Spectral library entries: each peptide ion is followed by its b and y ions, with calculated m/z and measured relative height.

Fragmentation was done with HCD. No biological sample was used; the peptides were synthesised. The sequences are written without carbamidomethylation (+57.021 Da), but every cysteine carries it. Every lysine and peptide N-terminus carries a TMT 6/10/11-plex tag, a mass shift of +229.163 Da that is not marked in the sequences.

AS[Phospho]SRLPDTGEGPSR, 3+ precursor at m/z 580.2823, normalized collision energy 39
175.119 64 [y1]
301.207 11 [b1]
356.173 31 [b4(2+)]
359.204 7 [y3]
412.715 7 [b5(2+)]
416.225 75 [y4]
458.212 18 [y9(2+)]
468.206 3 [b2]
514.754 2 [y10(2+)]
518.755 11 [b7(2+)]
545.268 7 [y5]
592.805 6 [y11(2+)]
597.789 3 [b9(2+)]
602.289 23 [y6]
636.321 32 [y12(2+)]
662.311 6 [b10(2+)]
690.822 7 [b11(2+)]
703.337 100 [y7]
818.364 17 [y8]
915.417 54 [y9]
1028.501 15 [y10]

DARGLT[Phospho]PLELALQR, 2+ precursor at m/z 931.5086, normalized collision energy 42
175.119 91 [y1]
303.178 14 [y2]
345.197 43 [b1]
416.262 16 [y3]
470.285 6 [y8(2+)]
487.299 18 [y4]
572.335 21 [b3]
600.383 48 [y5]
629.357 14 [b4]
729.425 9 [y6]
742.441 6 [b5]
842.509 6 [y7]
939.562 100 [y8]

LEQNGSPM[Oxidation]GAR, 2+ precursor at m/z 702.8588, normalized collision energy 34
175.119 67 [y1]
246.156 7 [y2]
303.178 18 [y3]
343.254 71 [b1]
472.297 74 [b2]
547.266 13 [y5]
600.355 26 [b3]
691.319 15 [y7]
714.398 21 [b4]
771.420 22 [b5]
805.362 12 [y8]
858.452 100 [b6]
933.421 14 [y9]
1062.463 21 [y10]
1230.599 14 [b10]

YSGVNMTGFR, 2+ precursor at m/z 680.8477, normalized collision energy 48
175.119 100 [y1]
306.152 3 [y5(2+)]
322.187 9 [y2]
379.209 21 [y3]
393.234 46 [b1]
480.257 37 [y4]
537.287 93 [b3]
611.297 7 [y5]
636.355 56 [b4]
725.340 6 [y6]
750.398 65 [b5]
881.430 12 [y8]
968.462 9 [y9]

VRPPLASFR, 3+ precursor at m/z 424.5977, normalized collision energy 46
175.119 100 [y1]
243.174 9 [b2(2+)]
291.700 14 [b3(2+)]
322.187 14 [y2]
329.239 67 [b1]
340.226 9 [b4(2+)]
345.700 5 [y6(2+)]
394.227 2 [y7(2+)]
396.768 14 [b5(2+)]
409.219 21 [y3]
432.287 9 [b6(2+)]
480.257 63 [y4]
485.340 7 [b2]
593.341 33 [y5]
679.445 5 [b4]
690.393 44 [y6]
787.446 35 [y7]

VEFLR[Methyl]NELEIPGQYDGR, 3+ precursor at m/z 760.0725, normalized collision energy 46
175.119 19 [y1]
232.140 100 [y2]
329.239 13 [b1]
347.167 4 [y3]
396.685 1 [y7(2+)]
444.779 2 [b5(2+)]
458.281 29 [b2]
501.800 2 [b6(2+)]
510.231 4 [y4]
566.322 13 [b7(2+)]
605.350 24 [b3]
622.864 6 [b8(2+)]
638.289 2 [y5]
687.385 20 [b9(2+)]
695.311 8 [y6]
718.434 14 [b4]
743.927 2 [b10(2+)]
792.363 21 [y7]
905.448 5 [y8]
1034.490 2 [y9]
1131.636 1 [b7]
1147.574 3 [y10]
1276.617 1 [y11]
1373.763 4 [b9]

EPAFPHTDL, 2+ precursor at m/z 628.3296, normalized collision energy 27
247.129 1 [y2]
348.177 7 [y3]
359.213 16 [b1]
454.745 71 [b6(2+)]
485.235 8 [y4]
505.269 68 [b7(2+)]
527.303 15 [b3]
562.782 88 [b8(2+)]
582.288 49 [y5]
674.371 100 [b4]
729.357 3 [y6]
771.424 6 [b5]
897.446 6 [y8]
908.483 10 [b6]

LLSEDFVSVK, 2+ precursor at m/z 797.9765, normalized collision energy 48
343.254 100 [b1]
376.276 48 [y1]
456.338 37 [b2]
475.344 14 [y2]
543.370 15 [b3]
562.376 23 [y3]
661.445 5 [y4]
672.413 9 [b4]
787.440 61 [b5]
808.513 4 [y5]
923.540 1 [y6]
934.508 11 [b6]
1033.577 3 [b7]
1120.609 2 [b8]